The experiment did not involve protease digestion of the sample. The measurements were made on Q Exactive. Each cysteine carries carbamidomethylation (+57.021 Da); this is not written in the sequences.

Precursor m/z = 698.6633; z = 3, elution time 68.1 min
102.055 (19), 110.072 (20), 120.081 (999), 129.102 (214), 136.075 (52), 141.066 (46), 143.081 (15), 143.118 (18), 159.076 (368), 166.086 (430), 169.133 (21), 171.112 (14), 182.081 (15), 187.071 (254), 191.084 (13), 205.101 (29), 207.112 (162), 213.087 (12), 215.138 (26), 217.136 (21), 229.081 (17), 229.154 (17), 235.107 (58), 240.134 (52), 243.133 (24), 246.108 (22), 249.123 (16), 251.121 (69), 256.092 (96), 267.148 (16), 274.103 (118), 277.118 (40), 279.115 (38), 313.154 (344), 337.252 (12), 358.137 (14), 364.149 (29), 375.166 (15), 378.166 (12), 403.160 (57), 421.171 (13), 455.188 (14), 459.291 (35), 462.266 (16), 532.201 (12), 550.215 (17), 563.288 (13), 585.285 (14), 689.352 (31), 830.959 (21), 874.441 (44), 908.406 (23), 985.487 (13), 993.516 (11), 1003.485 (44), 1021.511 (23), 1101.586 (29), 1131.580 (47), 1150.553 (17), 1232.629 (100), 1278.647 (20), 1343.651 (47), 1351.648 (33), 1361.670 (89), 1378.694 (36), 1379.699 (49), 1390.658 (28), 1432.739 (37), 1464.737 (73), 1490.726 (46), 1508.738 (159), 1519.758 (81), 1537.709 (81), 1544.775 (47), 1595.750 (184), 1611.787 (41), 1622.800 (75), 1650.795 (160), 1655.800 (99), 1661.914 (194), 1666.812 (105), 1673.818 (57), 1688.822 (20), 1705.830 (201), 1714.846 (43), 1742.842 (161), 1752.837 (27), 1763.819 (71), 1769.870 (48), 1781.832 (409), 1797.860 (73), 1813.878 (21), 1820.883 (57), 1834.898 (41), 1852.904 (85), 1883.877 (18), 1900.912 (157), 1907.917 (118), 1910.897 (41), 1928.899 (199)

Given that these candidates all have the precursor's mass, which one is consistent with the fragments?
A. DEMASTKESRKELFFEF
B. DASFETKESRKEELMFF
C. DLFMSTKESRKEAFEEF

The answer is B. Ion types: b and y; matched: 2 for A, 15 for B and 2 for C.

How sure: 0.99
Assigned peaks: 166.086 y1, 313.154 y2, 1544.775 y12, 1673.818 y13, 1820.883 y14, 1907.917 y15, 187.071 b2, 274.103 b3, 421.171 b4, 550.215 b5, 908.406 b8, 1537.709 b13, 1650.795 b14, 1781.832 b15, 1928.899 b16, 585.285 y9-NH3²⁺, 1655.800 y13-H2O, 256.092 b3-H2O, 403.160 b4-H2O, 532.201 b5-H2O, 1390.658 b12-H2O, 1763.819 b15-H2O, 1910.897 b16-H2O, 159.076 a2, 246.108 a3, 1622.800 a14, 1900.912 a16, 207.112 internal SF-CO, 215.138 internal EL-CO, 235.107 internal SF, 243.133 internal EL, 249.123 internal FE-CO, 251.121 internal MF-CO, 277.118 internal FE, 279.115 internal MF, 364.149 internal SFE, 378.166 internal FET, 102.055 imm. E, 120.081 imm. F